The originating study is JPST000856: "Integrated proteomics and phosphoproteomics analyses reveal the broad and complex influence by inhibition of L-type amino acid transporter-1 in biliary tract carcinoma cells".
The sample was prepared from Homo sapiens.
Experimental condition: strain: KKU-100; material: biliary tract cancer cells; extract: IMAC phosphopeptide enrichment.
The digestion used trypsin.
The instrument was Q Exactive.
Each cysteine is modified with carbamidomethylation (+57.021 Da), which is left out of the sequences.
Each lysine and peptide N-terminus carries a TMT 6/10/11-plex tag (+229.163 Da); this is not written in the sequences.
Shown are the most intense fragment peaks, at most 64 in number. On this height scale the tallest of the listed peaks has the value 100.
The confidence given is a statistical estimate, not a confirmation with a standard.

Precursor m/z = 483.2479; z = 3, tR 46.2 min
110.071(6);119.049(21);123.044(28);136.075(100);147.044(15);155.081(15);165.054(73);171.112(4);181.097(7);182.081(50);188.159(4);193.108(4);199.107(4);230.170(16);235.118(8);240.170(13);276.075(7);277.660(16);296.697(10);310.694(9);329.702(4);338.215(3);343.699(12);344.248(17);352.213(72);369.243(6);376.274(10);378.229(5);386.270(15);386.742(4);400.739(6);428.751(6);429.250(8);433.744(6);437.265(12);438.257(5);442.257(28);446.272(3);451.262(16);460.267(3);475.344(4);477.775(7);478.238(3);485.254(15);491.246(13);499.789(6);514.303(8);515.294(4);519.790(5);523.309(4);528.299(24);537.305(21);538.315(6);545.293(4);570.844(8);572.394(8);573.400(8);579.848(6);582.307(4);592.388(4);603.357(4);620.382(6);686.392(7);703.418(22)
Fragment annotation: none made
Peptide: unidentified
Neutral mass: 1446.722 Da